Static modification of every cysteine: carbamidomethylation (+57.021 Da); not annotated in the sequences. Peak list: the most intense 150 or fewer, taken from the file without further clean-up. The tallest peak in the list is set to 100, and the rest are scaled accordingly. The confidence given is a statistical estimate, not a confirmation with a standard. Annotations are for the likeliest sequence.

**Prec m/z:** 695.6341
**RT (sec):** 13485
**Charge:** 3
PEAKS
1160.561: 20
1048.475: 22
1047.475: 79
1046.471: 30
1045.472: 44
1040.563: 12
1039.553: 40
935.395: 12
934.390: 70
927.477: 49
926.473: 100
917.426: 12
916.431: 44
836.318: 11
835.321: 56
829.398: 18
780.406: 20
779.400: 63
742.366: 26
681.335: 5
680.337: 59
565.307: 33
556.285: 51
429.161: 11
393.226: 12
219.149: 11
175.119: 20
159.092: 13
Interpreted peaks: 159.09 imm W, 175.12 y1, 393.23 y3, 429.16 b4-18, 556.29 y4, 742.37 y5, 829.40 y6, 916.43 y7, 917.43 y7 isotope, 1045.47 y8, 1046.47 y8 isotope
Top hit: ETDTMDTFVESSWYFAR - 90%
Elemental formula: C93H129N21O32S | Calculated mass: 2083.8833 Da | Error: -1.4 ppm | Matched intensity: 30% | Bond coverage: 7 of 16 | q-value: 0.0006 | Source protein: Leucine--tRNA ligase (leuS, Q88DN1) | Location: 493-509 | Species: Pseudomonas putida | Measured neutral mass: 2083.880 Da | Stretches of unproven order: E1-V9, F15-A16

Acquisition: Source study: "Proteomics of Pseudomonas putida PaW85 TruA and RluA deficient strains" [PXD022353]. The origin of the sample is Pseudomonas putida KT2440. The sample: strain: PaW85 (KT2440 isogenic); material: whole cells; genotype: rluA deletion; medium: M9 glucose + casamino acids; time: mid-log phase. Proteins were proteolysed with trypsin. Recorded on LTQ Orbitrap XL.